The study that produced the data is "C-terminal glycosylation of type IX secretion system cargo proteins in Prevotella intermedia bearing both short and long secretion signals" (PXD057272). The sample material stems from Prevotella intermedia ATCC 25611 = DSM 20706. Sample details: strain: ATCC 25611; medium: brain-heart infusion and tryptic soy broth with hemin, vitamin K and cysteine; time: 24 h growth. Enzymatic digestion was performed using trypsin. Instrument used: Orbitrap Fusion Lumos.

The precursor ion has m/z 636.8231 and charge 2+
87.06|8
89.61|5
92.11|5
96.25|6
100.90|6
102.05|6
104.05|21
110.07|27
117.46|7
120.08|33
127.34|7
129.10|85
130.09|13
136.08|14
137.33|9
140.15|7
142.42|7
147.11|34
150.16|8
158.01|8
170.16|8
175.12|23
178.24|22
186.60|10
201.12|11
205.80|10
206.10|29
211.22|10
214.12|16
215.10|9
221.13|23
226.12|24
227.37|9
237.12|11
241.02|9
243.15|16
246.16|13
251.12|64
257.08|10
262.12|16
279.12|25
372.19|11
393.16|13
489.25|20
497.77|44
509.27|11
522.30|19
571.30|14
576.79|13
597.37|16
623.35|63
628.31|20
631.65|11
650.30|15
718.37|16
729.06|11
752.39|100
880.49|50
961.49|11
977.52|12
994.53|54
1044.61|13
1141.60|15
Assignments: 752.39 (y6); 251.12 (a2); 623.35 (y5); 994.53 (y8); 880.49 (y7); 497.77 (y8²⁺); 120.08 (imm. F); 279.12 (b2); 175.12 (y1); 104.05 (imm. M); 628.31 (p-NH3²⁺); 489.25 (y8-NH3²⁺); 522.30 (y4); 262.12 (internal FN); 243.15 (internal NK); 1141.60 (y9); 650.30 (b5); 571.30 (y9²⁺); 136.08 (imm. Y); 246.16 (y2); 393.16 (b3); 372.19 (internal NKE); 87.06 (imm. N); 102.05 (imm. E)
Best match: MFNKETYIAR
How sure: confident, 99%
Other candidates: none in contention
Mods: none
Precursor error: -1.3 ppm
Matched intensity: 55%
Backbone bonds with an ion: 8 of 9
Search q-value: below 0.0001
Order not shown by the fragments: Y7-I8